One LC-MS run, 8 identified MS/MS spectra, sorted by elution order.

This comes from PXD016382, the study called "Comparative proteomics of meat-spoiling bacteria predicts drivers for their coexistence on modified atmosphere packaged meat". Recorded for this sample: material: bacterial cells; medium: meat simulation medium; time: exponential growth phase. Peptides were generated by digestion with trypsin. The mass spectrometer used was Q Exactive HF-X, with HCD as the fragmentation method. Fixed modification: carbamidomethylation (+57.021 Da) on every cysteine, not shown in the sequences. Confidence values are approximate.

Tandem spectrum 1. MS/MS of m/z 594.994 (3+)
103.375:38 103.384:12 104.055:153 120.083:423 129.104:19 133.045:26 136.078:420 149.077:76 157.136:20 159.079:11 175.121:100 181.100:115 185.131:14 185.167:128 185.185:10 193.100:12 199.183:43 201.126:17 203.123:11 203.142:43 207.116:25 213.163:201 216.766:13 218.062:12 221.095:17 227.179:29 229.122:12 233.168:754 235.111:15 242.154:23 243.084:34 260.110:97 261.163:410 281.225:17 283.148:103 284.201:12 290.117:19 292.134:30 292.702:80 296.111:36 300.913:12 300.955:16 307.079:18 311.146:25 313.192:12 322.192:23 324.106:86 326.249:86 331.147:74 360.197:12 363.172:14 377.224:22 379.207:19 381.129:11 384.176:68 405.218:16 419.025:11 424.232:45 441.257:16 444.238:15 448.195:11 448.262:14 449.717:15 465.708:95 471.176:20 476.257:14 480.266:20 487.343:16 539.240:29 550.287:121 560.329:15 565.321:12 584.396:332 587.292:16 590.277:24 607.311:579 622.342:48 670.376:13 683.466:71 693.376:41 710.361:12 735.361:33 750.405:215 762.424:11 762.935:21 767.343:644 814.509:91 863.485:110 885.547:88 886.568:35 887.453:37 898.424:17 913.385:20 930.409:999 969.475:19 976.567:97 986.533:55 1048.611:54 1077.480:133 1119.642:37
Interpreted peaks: 136.08: imm Y; 584.40: y5; 104.06: imm M; 175.12: y1; 260.11: b2; 814.51: y7; 885.55: y8; 292.70: y5++; 331.15: b3; 683.47: y6; 1048.61: y9; 1119.64: y10; 243.08: b2-NH3; 735.36: b7; 292.13: GYA internal; 242.15: ALG internal; 898.42: b8; 487.34: y4; 405.22: ALGY internal; 560.33: y10++; 444.24: b4; 670.38: y12++; 313.19: QAL internal
Ranking:
- MQALGYAYAMVPAIKR (near certain, 99%)
Theoretical neutral mass: 1781.9321 Da | Share of listed intensity explained: 22% | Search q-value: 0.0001 | From protein: PTS mannose transporter subunit IID (levG, A0A1D2KE59) | Observed mass: 1781.960 Da | Residues the ladder does not order: M1-Q2, G5-Y6, A13-K15
Apparently also in the isolation window: IVILGAGYGGLR (2+, m/z 594.87): 213.16: b2; 326.25: b3; 565.32: y5; 622.34: y6; 693.38: y7; 750.41: y8; 863.49: y9; 976.57: y10

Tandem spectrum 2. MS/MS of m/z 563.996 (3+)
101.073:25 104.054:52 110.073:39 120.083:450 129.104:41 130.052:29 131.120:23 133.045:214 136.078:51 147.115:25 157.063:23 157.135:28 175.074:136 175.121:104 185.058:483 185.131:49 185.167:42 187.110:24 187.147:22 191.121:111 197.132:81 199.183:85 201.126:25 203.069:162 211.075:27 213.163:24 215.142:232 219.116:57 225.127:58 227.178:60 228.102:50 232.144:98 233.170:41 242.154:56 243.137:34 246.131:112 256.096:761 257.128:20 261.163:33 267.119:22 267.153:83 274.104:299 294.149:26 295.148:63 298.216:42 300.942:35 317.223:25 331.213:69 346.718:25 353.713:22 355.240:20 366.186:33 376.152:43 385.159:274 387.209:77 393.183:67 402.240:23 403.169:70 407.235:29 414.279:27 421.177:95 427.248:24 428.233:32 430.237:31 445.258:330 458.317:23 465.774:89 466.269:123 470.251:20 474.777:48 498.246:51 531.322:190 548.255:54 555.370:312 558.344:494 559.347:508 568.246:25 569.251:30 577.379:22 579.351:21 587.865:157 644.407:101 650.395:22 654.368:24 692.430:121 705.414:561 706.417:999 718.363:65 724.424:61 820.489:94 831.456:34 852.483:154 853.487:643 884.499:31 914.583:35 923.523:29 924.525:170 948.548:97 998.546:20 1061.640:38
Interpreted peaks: 555.37: y5; 385.16: b3-H2O; 215.14: a2; 133.05: imm C(cam); 531.32: y9++; 587.87: y10++; 852.48: b7-H2O; 466.27: y8-NH3++; 692.43: y6; 175.12: y1; 644.41: y11++; 948.55: y8; 820.49: y7; 403.17: b3; 724.42: y12++; 225.13: b2-H2O; 498.25: b4-H2O; 474.78: y8++; 110.07: imm H; 1061.64: y9; 243.14: b2; 101.07: imm Q; 346.72: y6++; 458.32: y4; 579.35: y10-NH3++; 998.55: b8
Ranking:
- ELCLLIQQHPGLLR (near certain, 99%)
Theoretical neutral mass: 1688.9396 Da | Share of listed intensity explained: 24% | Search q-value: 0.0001 | From protein: Global transcriptional regulator Spx (spxA, A0A1D2L8A5) | Observed mass: 1688.966 Da | Residues the ladder does not order: E1-L2, G11-L13

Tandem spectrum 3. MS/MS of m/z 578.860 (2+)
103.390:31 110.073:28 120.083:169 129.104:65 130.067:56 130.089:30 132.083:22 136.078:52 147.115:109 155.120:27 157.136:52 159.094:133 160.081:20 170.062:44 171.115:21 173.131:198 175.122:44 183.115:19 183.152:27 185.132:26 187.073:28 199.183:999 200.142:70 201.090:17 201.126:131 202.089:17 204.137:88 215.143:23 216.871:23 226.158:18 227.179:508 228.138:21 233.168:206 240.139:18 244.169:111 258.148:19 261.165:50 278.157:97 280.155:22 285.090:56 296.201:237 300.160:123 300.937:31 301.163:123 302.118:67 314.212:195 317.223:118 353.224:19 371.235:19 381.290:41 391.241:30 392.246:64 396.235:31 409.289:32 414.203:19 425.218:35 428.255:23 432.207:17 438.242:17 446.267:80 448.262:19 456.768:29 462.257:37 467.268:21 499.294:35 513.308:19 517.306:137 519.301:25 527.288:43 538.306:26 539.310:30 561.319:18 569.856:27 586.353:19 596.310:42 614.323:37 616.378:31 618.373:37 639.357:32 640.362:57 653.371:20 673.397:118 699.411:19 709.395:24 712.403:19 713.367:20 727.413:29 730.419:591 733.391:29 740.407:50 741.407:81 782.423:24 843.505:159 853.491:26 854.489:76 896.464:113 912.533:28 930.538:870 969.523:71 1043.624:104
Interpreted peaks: 199.18: a2; 930.54: y10; 730.42: y8; 227.18: b2; 296.20: b3-H2O; 173.13: LS-CO internal; 314.21: b3; 843.51: y9; 517.31: y5; 201.13: LS internal; 300.16: VAE internal; 673.40: y7; 317.22: y3; 147.12: y1; 1043.62: y11; 204.14: y2; 446.27: y4; 129.10: y1-H2O; 499.29: y5-H2O; 409.29: b4-H2O; 616.38: y6; 130.09: y1-NH3; 456.77: y10-H2O++; 912.53: y10-H2O; 569.86: parent-H2O++; 428.26: y4-H2O; 171.12: LG internal; 228.14: LGG internal; 258.15: SLG internal; 712.40: y8-H2O; 371.24: LSLG internal; 513.31: y11-H2O++; 183.12: LS-H2O internal; 240.14: SLG-H2O internal; 201.09: AE internal
Ranking:
- ILSLGGVAELGK (near certain, 99%)
Theoretical neutral mass: 1155.6863 Da | Share of listed intensity explained: 64% | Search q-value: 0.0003 | From protein: Ribonuclease J (rnjB, A0A1D2KR52) | Observed mass: 1155.705 Da | Residues the ladder does not order: none
Apparently also in the isolation window: WDLTTIYSR (2+, m/z 577.80): 175.12: y1; 302.12: b2; 425.22: y3; 538.31: y4; 639.36: y5; 740.41: y6; 853.49: y7

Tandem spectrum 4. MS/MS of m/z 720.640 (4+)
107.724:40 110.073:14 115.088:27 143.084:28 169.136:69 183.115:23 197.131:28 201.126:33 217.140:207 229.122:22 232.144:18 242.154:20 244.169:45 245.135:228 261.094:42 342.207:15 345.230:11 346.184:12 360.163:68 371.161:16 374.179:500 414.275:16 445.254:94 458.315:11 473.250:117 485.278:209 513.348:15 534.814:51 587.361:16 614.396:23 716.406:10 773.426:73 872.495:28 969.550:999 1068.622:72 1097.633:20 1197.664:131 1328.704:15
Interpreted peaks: 244.17: y2; 143.08: b2; 115.09: a2; 614.40: y6; 1097.63: y11; 242.15: b3; 414.28: y4; 513.35: y5; 110.07: imm H
Ranking:
- AAVLNDLHFESLHYTAPGTDLTVGLPK (very likely, 90%)
Theoretical neutral mass: 2878.4865 Da | Share of listed intensity explained: 6% | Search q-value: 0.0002 | Observed mass: 2878.531 Da | Residues the ladder does not order: L4-A16, P17-L21, G24-L25, P26-K27

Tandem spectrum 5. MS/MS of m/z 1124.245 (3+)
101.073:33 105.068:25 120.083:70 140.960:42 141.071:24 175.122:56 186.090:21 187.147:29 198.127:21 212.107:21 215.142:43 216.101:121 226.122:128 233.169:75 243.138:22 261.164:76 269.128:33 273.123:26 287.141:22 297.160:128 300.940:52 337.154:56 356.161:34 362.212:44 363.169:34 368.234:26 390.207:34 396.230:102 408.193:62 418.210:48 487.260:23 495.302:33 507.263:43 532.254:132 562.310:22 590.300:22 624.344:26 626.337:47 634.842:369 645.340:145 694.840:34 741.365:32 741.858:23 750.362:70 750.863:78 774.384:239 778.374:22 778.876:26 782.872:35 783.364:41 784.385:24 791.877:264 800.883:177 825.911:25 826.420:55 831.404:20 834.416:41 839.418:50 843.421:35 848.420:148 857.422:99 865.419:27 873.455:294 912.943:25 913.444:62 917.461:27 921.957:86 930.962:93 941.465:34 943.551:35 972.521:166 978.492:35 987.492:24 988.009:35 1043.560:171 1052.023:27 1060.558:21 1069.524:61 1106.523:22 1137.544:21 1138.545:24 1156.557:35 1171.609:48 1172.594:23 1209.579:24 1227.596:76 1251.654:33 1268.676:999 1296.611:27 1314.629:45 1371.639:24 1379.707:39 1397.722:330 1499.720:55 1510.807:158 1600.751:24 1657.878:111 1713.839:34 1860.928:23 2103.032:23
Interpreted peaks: 1268.68: y11; 634.84: y11++; 1397.72: y12; 873.46: y7; 791.88: b16-H2O++; 774.38: y6; 800.88: b16++; 1043.56: y9; 972.52: y8; 1510.81: y13; 848.42: b17-H2O++; 645.34: y5; 532.25: y4; 226.12: PQ internal; 297.16: PQA internal; 216.10: b2; 1657.88: y14; 396.23: PQAV internal; 857.42: b17++; 930.96: b18++; 921.96: b18-H2O++; 750.86: b15++ iso1; 261.16: LF internal; 1227.60: b12; 233.17: LF-CO internal; 120.08: imm F; 750.36: b15++; 1069.52: b10; 175.12: y1; 1499.72: b15; 1171.61: y10; 418.21: y3; 1314.63: b13; 362.21: TLF internal; 215.14: TL internal; 1379.71: y12-H2O; 978.49: b19-H2O++; 1156.56: b11; 941.47: b9; 1713.84: b17; 390.21: FIE internal; 363.17: b3; 1251.65: y11-NH3; 101.07: imm Q; 495.30: PQAVV internal; 187.15: TL-CO internal; 1052.02: b20++; 1296.61: b13-H2O; 624.34: PQAVVE internal; 273.12: SGQ internal; 987.49: b19++; 1209.58: b12-H2O; 1138.55: b11-H2O; 1371.64: b14; 1600.75: b16; 487.26: FIEP internal; 2103.03: b20; 1860.93: b18; 590.30: b6; 243.14: IE internal; 287.14: y2-NH3; 562.31: a6; 198.13: PQ-CO internal; 186.09: GQ internal
Ranking:
- SQFGGIVHDQSASGQTLFIEPQAVVELNNER (near certain, 99%)
Theoretical neutral mass: 3369.6589 Da | Share of listed intensity explained: 83% | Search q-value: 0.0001 | From protein: Endonuclease MutS2 (mutSB, A0A1D2L830) | Observed mass: 3369.713 Da | Residues the ladder does not order: S1-Q2, G4-I6, V7-D9, N29-E30

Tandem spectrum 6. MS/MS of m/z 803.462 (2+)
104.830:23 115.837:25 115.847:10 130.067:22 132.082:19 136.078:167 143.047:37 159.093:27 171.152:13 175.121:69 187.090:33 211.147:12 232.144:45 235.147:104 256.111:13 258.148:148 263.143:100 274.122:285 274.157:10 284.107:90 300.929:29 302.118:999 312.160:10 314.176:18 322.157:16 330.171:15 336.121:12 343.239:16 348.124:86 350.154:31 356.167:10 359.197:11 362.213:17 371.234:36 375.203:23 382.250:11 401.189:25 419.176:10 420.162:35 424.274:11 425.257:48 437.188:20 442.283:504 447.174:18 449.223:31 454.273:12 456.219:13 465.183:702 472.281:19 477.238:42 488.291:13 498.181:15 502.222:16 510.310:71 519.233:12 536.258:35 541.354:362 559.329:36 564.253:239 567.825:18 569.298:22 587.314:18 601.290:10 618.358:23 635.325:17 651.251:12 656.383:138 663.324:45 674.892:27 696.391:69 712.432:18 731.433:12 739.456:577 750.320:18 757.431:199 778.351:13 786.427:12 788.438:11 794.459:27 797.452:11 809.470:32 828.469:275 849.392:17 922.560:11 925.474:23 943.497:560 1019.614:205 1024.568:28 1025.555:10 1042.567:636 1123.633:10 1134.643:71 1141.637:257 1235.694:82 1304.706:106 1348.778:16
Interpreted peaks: 1019.61: y9; 258.15: b3; 1235.69: y11; 1134.64: y10; 510.31: y9++; 175.12: y1; 696.39: y6; 371.23: b4; 559.33: y5; 809.47: y7; 674.89: y12++; 794.46: parent-H2O++; 375.20: y3; 569.30: b6-H2O; 472.28: b5; 567.83: y10++; 587.31: b6; 343.24: a4; 1348.78: y12; 488.29: y4; 454.27: b5-H2O; 731.43: y13++; 797.45: b8; 922.56: y8
Ranking:
- SGLLTDPLLHAIAER (very likely, 90%)
Theoretical neutral mass: 1604.8886 Da | Share of listed intensity explained: 12% | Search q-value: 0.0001 | From protein: Aldo/keto reductase (ytbE, A0A1D2LK16) | Observed mass: 1604.909 Da | Residues the ladder does not order: S1-G2, A13-E14
Apparently also in the isolation window: DWYVVDATDVPLGR (2+, m/z 803.41): 232.14: y2; 302.12: b2; 442.28: y4; 465.18: b3; 541.35: y5; 564.25: b4; 656.38: y6; 663.32: b5; 757.43: y7; 778.35: b6; 828.47: y8; 849.39: b7; 943.50: y9; 1042.57: y10; 1141.64: y11; 1304.71: y12

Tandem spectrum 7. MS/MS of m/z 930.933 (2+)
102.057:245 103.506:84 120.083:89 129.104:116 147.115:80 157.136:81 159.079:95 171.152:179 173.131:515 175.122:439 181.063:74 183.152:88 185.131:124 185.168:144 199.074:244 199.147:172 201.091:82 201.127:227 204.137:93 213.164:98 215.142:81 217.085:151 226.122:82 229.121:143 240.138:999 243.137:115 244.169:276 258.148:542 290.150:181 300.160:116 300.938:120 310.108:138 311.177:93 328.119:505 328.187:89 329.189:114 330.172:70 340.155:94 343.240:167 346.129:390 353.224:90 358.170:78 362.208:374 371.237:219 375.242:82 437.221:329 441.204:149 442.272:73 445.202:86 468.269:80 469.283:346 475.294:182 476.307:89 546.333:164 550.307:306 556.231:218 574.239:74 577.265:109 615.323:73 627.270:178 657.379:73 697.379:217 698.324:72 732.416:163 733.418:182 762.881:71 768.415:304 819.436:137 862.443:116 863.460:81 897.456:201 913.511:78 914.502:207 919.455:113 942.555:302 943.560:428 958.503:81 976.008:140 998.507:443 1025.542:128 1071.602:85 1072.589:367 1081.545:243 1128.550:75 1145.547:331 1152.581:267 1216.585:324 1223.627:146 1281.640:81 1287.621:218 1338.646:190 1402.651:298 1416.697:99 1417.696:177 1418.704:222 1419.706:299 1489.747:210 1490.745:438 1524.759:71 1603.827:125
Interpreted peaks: 328.12: b3-H2O; 998.51: y8; 175.12: y1; 346.13: b3; 1145.55: y9; 437.22: y3; 1216.59: y10; 550.31: y4; 768.42: y6; 1402.65: y12; 1152.58: y10-CH4SO; 102.06: a1; 199.07: b2-H2O; 1081.55: y9-CH4SO; 556.23: b5-H2O; 1287.62: y11; 697.38: y5; 897.46: y7; 1338.65: y12-CH4SO; 290.15: y2; 627.27: b6-H2O; 217.09: b2; 441.20: b4-H2O; 1223.63: y11-CH4SO; 300.16: LDA internal; 120.08: imm F; 445.20: SELD internal; 574.24: b5; 330.17: SEL internal
Ranking:
- ESELDAAM(+15.99)TEAFLFDR (near certain, 99%)
Theoretical neutral mass: 1859.8247 Da | Share of listed intensity explained: 37% | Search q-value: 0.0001 | From protein: D-alanine--D-alanine ligase (ddl, A0A1D2KKK7) | Observed mass: 1859.851 Da | Residues the ladder does not order: E1-S2

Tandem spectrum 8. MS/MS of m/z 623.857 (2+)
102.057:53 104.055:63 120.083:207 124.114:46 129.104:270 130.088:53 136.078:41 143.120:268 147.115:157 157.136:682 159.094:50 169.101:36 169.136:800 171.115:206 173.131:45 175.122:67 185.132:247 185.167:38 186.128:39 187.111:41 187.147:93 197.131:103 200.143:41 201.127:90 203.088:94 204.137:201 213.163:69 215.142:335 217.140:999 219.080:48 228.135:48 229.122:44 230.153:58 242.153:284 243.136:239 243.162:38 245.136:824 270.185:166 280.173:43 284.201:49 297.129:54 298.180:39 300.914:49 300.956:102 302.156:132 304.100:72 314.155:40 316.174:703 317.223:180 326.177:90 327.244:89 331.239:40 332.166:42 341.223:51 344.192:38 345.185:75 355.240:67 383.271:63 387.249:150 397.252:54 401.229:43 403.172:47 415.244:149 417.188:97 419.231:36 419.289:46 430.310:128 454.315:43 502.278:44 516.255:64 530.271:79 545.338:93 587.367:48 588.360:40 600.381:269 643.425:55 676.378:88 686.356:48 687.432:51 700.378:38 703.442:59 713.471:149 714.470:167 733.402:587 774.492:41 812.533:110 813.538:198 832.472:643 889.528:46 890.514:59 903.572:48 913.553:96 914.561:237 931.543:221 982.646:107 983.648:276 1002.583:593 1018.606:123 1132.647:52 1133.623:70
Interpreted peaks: 217.14: a2; 245.14: b2; 316.17: b3; 832.47: y8; 1002.58: y10; 733.40: y7; 129.10: y1-H2O; 931.54: y9; 204.14: y2; 317.22: y3; 270.19: AVV internal; 147.12: y1; 387.25: a4; 415.24: b4; 302.16: MAV internal; 430.31: y4; 417.19: GMDL internal; 545.34: y5; 676.38: y6; 304.10: GMD internal; 1133.62: y11; 104.06: imm M; 130.09: y1-NH3; 284.20: LLG internal; 403.17: VGMD internal; 401.23: MAVV internal; 187.11: y2-NH3; 186.13: y2-H2O
Ranking:
- LMAVVGMDLLGK (near certain, 99%)
Theoretical neutral mass: 1245.6825 Da | Share of listed intensity explained: 46% | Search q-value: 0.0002 | From protein: Redox-sensing transcriptional repressor Rex (rex, A0A291BVY3) | Observed mass: 1245.699 Da | Residues the ladder does not order: none